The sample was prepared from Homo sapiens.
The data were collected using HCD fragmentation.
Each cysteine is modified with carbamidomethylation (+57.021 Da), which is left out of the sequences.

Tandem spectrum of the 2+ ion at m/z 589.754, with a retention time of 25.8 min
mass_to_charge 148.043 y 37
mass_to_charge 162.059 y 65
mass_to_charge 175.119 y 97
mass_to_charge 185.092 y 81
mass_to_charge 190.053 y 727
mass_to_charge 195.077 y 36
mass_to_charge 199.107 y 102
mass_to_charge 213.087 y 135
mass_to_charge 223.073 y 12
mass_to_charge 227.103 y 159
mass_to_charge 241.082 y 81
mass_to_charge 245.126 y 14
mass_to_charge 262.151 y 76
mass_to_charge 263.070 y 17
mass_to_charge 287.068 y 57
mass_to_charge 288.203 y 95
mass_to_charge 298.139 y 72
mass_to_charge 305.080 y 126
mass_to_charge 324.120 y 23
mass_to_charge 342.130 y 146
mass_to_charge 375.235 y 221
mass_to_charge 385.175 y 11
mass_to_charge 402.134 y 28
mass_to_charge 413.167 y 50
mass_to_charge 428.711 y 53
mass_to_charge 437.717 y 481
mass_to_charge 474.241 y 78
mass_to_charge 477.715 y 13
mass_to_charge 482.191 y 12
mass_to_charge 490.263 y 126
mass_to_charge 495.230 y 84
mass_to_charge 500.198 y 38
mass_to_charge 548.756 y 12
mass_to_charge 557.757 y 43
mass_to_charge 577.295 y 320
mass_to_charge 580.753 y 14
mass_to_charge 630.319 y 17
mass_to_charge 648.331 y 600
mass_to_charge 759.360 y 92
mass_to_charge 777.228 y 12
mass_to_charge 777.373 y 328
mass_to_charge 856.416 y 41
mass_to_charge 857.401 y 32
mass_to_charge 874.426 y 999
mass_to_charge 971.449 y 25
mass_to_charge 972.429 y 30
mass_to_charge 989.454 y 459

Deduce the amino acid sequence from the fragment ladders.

The uncharged mass of the precursor at m/z 589.754 (2+) is 1177.493 Da.

y series, read from the C-terminus, starting from water plus a proton (19.018):
y1 175.119: +156.101 = R
y2 262.151: +87.032 = S
y3 375.235: +113.084 = L/I
y4 490.263: +115.028 = D
y5 577.295: +87.032 = S
y6 648.331: +71.036 = A
y7 777.373: +129.042 = E
y8 874.426: +97.053 = P
y9 989.454: +115.028 = D
Interval from the last y ion to the full peptide (MH+): 189.05 = M(+15.99) with the terminal +42.01

Starting from a proton (1.007), the b series reads from the N-terminus:
b1 190.053: +189.046 = M(+15.99) with the terminal +42.01
b2 305.080: +115.027 = D
b3 402.134: +97.054 = P

The peptide in the match is (ac)-M(ox)DPEASDLSR, at 1177.492 Da by calculation. Caveat: nothing in these steps tells L from I.

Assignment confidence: 0.99
Interpreted peaks: y1 (175.119), y2 (262.151), y3 (375.235), y4 (490.263), y5 (577.295), y6 (648.331), y7 (777.373), y8 (874.426), y8++ (437.717), y9 (989.454), y9++ (495.230), b1 (190.053), b2 (305.080), b3 (402.134), y2-NH3 (245.126), y6-H2O (630.319), y7-H2O (759.360), y8-H2O (856.416), y8-NH3 (857.401), y8-H2O++ (428.711), y9-H2O (971.449), y9-NH3 (972.429), b2-CH4SO (241.082), b2-H2O (287.068), a1 (162.059), prec-CH4SO++ (557.757), prec-H2O++ (580.753), internal DP-CO (185.092), internal PE-CO (199.107), internal DP (213.087), internal PE (227.103), internal PEA (298.139), internal DPE-H2O (324.120), internal DPE (342.130), internal PEAS (385.175), internal DPEA (413.167), internal PEASD (500.198)